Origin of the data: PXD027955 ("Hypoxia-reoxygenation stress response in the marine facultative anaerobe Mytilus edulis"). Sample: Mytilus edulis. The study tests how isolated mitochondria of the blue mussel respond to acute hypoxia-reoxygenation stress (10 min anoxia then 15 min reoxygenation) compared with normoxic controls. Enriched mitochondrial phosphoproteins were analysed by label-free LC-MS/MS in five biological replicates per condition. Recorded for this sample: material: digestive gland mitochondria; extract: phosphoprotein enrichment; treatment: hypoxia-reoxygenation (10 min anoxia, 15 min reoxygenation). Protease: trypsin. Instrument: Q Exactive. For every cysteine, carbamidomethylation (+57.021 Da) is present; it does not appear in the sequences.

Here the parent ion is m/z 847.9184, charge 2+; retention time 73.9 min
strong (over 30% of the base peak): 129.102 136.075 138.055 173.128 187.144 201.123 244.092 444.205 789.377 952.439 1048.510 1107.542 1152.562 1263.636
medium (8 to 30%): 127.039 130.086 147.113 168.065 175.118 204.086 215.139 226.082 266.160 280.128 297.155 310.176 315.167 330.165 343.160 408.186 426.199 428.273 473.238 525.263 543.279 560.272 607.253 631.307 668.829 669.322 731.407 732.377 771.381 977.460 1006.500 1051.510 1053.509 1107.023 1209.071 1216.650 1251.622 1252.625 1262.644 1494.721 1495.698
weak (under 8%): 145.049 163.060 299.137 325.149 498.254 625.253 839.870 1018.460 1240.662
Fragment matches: 129.10 y1-18; 130.09 y1-17; 136.08 Imm-Y; 147.11 y1; 173.13 a2; 201.12 b2; 226.08 int. EN-18; 244.09 int. EN; 297.16 int. NVT-18; 310.18 y2; 315.17 int. NVT; 325.15 int. VEN-18; 330.17 b3; 343.16 int. VEN; 426.20 b4-18; 444.21 b4; 473.24 y3; 525.26 b5-18; 543.28 b5; 560.27 y4; 631.31 y5; 789.38 y7; 952.44 y8; 1051.51 y9; 1152.56 y10; 1251.62 y11; 1494.72 y13
Top hit: TVENVTVYGTASYYK
How sure: secure
Mass error: +1.4 ppm
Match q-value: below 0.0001
Protein match: Synaptic vesicle membrane protein VAT-1,Synaptic vesicle membrane protein VAT-1 homolog-like,Synaptic vesicle membrane protein VAT-1 homolog (MEDL_63081, A0A8S3VCN7)
Position in protein: 118-132
Neutral mass: 1693.822 Da